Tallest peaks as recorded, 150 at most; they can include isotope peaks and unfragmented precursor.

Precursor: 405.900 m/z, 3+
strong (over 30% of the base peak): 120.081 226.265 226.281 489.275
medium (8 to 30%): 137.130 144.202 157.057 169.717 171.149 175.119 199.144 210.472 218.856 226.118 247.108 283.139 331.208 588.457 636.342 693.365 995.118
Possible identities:
- VVVPQGFSAGVR	confident, 99%
Mods: none; Formula: C55H90N16O15; Share of listed intensity explained: 55%; Protein: Metallo-beta-lactamase domain-containing protein (CHLRE_10g431400v5, A8IBA2); Protein positions: 129-140; Species: Chlamydomonas reinhardtii
Peak labels:
m/z 175.12: y1
m/z 331.21: y3
m/z 489.28: y5
m/z 636.34: y6
m/z 693.37: y7
m/z 199.14: b2
m/z 171.15: a2
m/z 226.12: internal PQ
m/z 283.14: internal PQG
m/z 120.08: imm. F

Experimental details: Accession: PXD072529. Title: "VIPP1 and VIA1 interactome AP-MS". Species listed for the study: Synechocystis sp. PCC 6803 and Chlamydomonas reinhardtii. Experimental condition: extract: co-immunoprecipitation eluate, in-gel trypsin digest. Enzyme: trypsin. Fragmentation mode: HCD.